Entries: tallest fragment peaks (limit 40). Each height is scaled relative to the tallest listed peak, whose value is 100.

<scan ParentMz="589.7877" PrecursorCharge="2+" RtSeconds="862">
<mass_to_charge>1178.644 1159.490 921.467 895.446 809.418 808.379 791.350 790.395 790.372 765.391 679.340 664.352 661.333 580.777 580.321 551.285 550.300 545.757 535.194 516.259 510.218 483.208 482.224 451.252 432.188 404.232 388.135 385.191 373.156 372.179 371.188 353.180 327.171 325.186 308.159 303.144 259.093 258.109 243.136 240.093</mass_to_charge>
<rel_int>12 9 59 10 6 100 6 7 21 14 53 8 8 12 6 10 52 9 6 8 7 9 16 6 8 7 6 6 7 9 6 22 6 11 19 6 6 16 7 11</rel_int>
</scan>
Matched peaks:
550.300	y(4)
679.340	y(5) +E
808.379	y(6) +E
921.467	y(7) +L
258.109	b(2) +EQ
371.188	b(3) +L
404.232	y(3)-17
661.333	y(5)-18
790.372	y(6)-18
791.350	y(6)-17
516.259	y(8)-18^2
353.180	b(3)-18
482.224	b(4)-18
483.208	b(4)-17
580.777	precursor-18^2
243.136	internal LE
259.093	internal EE
372.179	internal LEE
388.135	internal EEE
Shortlist:
1. EQLEEEFVR, probability 99%
Chemical formula: C51H79N13O19; Monoisotopic mass: 1177.5615 Da; Mass error: -0.6 ppm; Source protein: Outer spore wall protein 7 (OSW7, P43611); Location: 499-507; Species: Saccharomyces cerevisiae; Neutral mass: 1177.561 Da; Residues whose order the peaks leave open: E1-Q2, E6-R9

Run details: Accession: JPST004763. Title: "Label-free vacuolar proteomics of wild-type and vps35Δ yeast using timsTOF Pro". The specimen is from Saccharomyces cerevisiae. Conditions of this sample: strain: BY4741; material: isolated vacuoles; genotype: vps35 deletion; time: stationary phase. Digest: trypsin. The instrument was timsTOF Pro.